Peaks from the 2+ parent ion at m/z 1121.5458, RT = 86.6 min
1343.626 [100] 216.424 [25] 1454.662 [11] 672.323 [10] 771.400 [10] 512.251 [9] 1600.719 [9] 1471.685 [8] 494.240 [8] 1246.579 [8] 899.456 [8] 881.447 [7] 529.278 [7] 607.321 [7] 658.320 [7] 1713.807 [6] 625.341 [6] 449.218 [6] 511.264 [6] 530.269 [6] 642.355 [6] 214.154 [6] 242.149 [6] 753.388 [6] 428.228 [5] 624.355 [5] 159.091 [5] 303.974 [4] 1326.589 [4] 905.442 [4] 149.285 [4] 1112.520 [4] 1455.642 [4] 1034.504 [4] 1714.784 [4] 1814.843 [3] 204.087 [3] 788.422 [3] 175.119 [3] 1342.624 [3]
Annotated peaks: no assignments
Candidates: unidentified
Neutral mass: 2241.077 Da

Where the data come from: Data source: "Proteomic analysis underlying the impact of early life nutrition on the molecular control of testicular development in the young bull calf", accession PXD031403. The sample material stems from Bos taurus. Recorded for this sample: material: testes parenchyma. The proteins were cleaved with trypsin. Peptides were fragmented with HCD and the spectra were recorded on Q Exactive.